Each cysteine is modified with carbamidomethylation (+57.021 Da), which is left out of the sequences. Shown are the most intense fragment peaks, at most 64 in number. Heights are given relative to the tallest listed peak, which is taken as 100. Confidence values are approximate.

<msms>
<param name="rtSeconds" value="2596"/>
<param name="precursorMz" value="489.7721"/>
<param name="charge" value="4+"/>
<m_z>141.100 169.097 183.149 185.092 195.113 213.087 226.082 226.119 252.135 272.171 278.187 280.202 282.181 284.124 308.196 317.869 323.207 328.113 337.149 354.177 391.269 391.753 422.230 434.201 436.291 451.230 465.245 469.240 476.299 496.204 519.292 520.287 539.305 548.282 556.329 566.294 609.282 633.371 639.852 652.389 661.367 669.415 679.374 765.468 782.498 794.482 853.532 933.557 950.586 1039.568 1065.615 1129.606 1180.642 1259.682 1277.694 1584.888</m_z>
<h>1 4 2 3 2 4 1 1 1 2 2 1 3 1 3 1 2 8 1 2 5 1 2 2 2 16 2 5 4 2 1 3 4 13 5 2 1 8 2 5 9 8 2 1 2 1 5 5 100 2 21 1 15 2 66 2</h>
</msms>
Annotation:
y2 +PR 272.171
y5 +GAR 556.329
y6 +L 669.415
y7 +I 782.498
y7 2+ 391.753
y8 +A 853.532
y9 +P 950.586
y10 +D 1065.615
y11 +D 1180.642
y12 +P 1277.694
y15 +PPI 1584.888
b4 469.240
b5 +P 566.294
b6 +I 679.374
y5-NH3 539.305
y6-NH3 652.389
y7-NH3 765.468
y9-NH3 933.557
y12-H2O 1259.682
b2-H2O 226.082
b3-H2O 354.177
b4-H2O 451.230
b4-H2O 2+ 226.119
b5-H2O 548.282
b6-H2O 661.367
int. PA 169.097
int. PD-CO 185.092
int. PP 195.113
int. PD 213.087
int. PAI 282.181
int. DPA 284.124
int. PPI 308.196
int. KPP 323.207
int. PDD 328.113
int. KPPI 436.291
int. PDDPA 496.204
Candidates: {"ENKPPIPDDPAILGARPR": "99%"}
Precursor mass error: +0.2 ppm
Explained intensity: 88%
Bond coverage: 12 of 17
From protein: Uncharacterized protein (SMACR_08244, A0A8S8ZPA0)
Residues the ladder does not order: E1-K3, G14-R16, P17-R18

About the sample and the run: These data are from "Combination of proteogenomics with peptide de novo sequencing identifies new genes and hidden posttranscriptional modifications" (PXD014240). Sample source (organism): Sordaria macrospora. Recorded for this sample: strain: R19027 (wild type); genotype: wild type; genome: PRJNA391581; material: mycelium; time: 7 days; medium: BMM liquid medium; method: trypsin digestion, pH 8. The digestion used trypsin.